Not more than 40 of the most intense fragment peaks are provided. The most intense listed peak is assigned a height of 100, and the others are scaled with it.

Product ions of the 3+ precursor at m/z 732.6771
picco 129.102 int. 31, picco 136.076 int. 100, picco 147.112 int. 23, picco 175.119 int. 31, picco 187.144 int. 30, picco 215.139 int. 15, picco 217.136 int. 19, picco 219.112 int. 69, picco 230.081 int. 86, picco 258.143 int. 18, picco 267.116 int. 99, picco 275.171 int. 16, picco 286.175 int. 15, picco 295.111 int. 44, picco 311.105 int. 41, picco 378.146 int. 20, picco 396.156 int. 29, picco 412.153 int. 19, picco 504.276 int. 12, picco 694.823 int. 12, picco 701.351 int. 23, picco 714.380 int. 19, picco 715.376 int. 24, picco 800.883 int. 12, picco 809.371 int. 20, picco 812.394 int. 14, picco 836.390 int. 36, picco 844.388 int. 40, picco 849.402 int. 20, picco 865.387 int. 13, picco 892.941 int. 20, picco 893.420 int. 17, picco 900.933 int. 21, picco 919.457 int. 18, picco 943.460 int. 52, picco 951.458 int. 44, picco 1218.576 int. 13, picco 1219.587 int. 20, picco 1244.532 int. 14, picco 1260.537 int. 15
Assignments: 147.112 y1, 275.171 y2, 865.387 y8, 1260.537 y11, 844.388 y15 2+, 900.933 y16 2+, 951.458 y17 2+, 295.111 b2, 396.156 b3, 694.823 b12 2+, 129.102 y1-H2O, 258.143 y2-NH3, 812.394 y15-CH4SO 2+, 378.146 b3-H2O, 919.457 b8-NH3, 267.116 a2, 187.144 internal TI-CO, 215.139 internal TI, 286.175 internal TIA, 136.076 Y immonium
Likeliest peptide: YMTIAVEKHEEGPSAM(ox)MQK (confidence 50%); YMTIAVEKHEEGPSAMM(ox)QK (confidence 35%); another sequence or form (confidence 15%)
The peaks do not settle the modification site.
Observed mass: 2195.009 Da

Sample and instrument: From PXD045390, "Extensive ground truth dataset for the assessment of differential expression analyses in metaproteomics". Protease: trypsin. Instrument: Orbitrap Exploris 480 (fragmentation by HCD).